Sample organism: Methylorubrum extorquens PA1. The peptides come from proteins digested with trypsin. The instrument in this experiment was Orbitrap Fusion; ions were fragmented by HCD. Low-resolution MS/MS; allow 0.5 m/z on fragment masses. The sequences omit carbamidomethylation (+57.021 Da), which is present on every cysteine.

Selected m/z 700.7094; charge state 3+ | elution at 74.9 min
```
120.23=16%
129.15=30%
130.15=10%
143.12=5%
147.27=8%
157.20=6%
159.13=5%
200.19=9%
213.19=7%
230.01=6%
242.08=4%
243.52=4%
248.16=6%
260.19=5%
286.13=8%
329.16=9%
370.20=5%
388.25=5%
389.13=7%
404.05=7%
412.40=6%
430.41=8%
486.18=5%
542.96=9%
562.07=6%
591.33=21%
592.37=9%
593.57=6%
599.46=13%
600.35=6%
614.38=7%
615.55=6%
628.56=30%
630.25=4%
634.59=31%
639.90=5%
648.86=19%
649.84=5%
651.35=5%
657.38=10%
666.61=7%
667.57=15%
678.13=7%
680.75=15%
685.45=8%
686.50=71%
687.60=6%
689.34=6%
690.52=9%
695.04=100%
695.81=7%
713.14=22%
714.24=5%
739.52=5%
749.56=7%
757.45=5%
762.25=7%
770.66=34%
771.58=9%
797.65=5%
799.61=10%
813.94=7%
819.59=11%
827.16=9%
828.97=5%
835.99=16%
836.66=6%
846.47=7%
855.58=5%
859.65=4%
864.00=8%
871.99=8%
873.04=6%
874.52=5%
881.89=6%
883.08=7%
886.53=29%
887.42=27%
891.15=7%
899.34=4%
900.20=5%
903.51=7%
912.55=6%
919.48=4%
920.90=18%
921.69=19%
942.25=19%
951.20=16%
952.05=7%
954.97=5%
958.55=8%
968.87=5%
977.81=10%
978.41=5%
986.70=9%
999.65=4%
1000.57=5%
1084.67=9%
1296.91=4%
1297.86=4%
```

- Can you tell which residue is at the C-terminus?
  Lysine, i.e. K.

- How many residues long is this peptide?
  19 amino acid residues.

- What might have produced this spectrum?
  #1 (carb)-GVETMDKVISGIRPEANLK, 85%

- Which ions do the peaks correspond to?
  - 129.15: y1-H2O
- 147.27: y1
- 200.19: b2
- 260.19: y2
- 329.16: b3
- 430.41: b4
- 542.96: y10 2+
- 599.46: y11 2+
- 628.56: b12-H2O 2+ or y17-H2O 3+
- 634.59: y17 3+
- 648.86: y12 2+
- 667.57: y18 3+
- 695.04: parent-H2O 3+
- 713.14: y13 2+
- 770.66: y14 2+
- 819.59: b15-H2O 2+
- 835.99: y15 2+
- 864.00: b16 2+
- 886.53: y16 2+
- 903.51: b8
- 920.90: b17 2+
- 942.25: y17-H2O 2+
- 951.20: y17 2+
- 977.81: b18 2+
- 1000.57: y18 2+
- 1084.67: y10
- 1296.91: y12

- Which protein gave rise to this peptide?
  Formate dehydrogenase (KEC54_25360, A0AAX3WHX1), residues 454 to 472 (shared; other genes: 2).

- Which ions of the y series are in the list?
  y1, y2, y10, y11, y12, y13, y14, y15, y16, y17 and y18.

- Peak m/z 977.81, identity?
  For m/z 977.81, the assignment is b18 2+: the first 18 residues (GVETMDKVISGIRPEANL), charge 2+.

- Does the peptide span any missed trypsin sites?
  missed=1; after K7.